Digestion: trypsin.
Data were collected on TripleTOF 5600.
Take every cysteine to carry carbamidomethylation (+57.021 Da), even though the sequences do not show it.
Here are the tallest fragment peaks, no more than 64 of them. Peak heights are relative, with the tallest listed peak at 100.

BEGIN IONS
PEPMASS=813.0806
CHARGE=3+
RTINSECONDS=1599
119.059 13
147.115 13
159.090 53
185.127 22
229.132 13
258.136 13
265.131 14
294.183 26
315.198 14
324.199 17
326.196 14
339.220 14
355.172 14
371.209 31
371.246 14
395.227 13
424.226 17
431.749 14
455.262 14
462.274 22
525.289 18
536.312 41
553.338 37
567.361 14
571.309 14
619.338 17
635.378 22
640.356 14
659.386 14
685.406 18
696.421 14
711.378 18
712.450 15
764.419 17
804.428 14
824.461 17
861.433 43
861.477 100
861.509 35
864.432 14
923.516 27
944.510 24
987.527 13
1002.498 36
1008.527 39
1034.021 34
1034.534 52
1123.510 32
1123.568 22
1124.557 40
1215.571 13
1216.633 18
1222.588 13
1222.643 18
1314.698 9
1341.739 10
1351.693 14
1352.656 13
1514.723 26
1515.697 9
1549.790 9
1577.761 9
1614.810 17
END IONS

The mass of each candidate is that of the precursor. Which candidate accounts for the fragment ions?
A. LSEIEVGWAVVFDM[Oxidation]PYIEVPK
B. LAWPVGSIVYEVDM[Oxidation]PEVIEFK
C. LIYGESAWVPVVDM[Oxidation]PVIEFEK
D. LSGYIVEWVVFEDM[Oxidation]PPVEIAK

Select B (LAWPVGSIVYEVDM[Oxidation]PEVIEFK).

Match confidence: 99%
Peaks accounted for: 147.115: y1+, 159.090: immonium W, 185.127: b2+, 294.183: y2+, 355.172: internal AWP, 371.209: b3+, 536.312: y4+, 553.338: internal PVGSIV, 635.378: y5+, 711.378: b7+, 764.419: y6+, 824.461: b8+, 861.477: y7+, 923.516: b9+, 944.510: y8-CH4SO+, 1008.527: y8+, 1034.021: y18++, 1034.534: y18++ isotope, 1123.510: y9+, 1222.588: y10+, 1314.698: b12+, 1351.693: y11+, 1514.723: y12+, 1549.790: y13-CH4SO+